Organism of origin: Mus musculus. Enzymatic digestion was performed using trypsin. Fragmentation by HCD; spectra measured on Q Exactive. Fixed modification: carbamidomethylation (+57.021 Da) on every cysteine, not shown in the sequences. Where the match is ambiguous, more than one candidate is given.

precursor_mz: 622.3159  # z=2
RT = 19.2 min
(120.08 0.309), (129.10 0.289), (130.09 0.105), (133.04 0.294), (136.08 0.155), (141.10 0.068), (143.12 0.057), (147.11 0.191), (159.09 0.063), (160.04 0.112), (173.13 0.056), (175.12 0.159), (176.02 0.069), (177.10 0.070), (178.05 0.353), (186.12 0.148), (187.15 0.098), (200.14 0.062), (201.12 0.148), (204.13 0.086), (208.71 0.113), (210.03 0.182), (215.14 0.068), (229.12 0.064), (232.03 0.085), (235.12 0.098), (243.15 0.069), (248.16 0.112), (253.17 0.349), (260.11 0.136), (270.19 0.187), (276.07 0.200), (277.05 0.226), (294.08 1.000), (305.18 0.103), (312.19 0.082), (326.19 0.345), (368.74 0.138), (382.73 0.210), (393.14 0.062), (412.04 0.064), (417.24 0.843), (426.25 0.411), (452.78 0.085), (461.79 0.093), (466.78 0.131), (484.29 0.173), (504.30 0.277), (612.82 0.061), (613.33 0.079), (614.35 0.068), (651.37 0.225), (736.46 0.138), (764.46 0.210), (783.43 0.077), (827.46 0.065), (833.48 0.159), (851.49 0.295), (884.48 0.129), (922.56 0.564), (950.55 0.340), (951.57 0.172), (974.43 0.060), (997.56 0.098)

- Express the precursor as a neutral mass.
  A neutral mass of 1242.617 Da follows from (m/z − 1.00728) × 2.

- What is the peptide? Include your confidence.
  LRPHFLSVCD, 0.99

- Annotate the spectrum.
  y2: 294.08
b7-18^2+: 417.24
a8: 922.56
b7^2+: 426.25
b2-17: 253.17
b5^2+: 326.19
b8: 950.55
imm F: 120.08
b7: 851.49
imm C(cam): 133.04
b4: 504.30
b5: 651.37
b6^2+: 382.73
b6: 764.46
y2-18: 276.07
b2: 270.19
b7-18: 833.48
internal LS: 201.12
a6: 736.46
internal VC: 260.11
b8-18^2+: 466.78
internal PH: 235.12
y3: 393.14
y8: 974.43
internal LS-28: 173.13

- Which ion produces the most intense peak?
  The ion observed at m/z 294.08 is y2. It represents the last 2 residues (CD), charge 1+.